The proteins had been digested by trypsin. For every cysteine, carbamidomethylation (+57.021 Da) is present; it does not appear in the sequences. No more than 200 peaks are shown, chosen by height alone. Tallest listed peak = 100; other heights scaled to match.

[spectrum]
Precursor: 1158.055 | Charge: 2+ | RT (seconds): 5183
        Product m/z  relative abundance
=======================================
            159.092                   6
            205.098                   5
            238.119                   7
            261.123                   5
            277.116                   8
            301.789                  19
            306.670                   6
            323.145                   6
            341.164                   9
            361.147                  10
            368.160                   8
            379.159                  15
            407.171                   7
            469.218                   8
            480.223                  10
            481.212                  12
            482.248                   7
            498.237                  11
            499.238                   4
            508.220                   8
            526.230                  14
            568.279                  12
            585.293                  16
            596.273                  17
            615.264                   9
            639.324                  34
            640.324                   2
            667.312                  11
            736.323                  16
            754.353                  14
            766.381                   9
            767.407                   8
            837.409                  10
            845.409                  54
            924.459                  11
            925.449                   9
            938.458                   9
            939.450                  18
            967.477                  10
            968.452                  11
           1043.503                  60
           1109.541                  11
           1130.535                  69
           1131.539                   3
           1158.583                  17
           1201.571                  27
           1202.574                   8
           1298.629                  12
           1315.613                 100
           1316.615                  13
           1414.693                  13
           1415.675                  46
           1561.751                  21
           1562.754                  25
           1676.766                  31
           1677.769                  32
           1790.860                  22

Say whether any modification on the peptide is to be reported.
No.

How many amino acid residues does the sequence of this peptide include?
Residues: 22.

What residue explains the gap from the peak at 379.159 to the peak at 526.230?
A difference of 147.071 is observed; it matches phenylalanine (F), residue mass 147.068.

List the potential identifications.
SAYGFLDFVNASPTPYHAVATS (very strong, 99%)

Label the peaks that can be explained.
585.293 y6
845.409 y8
1043.503 y10
1130.535 y11
1201.571 y12
1315.613 y13
1414.693 y14
1561.751 y15
1676.766 y16
379.159 b4
526.230 b5
361.147 b4-H2O
508.220 b5-H2O
736.323 b7-H2O
261.123 int. PY
368.160 int. YGF
469.218 int. PYHA
568.279 int. PYHAV
639.324 int. PYHAVA
667.312 int. PTPYHA
640.324 int. PYHAVA M+1
1131.539 y11 M+1
1202.574 y12 M+1
1316.615 y13 M+1
1562.754 y15 M+1
1677.769 y16 M+1

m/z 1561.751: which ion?
Peak m/z 1561.751 -> y15: the last 15 residues (FVNASPTPYHAVATS), charge 1+.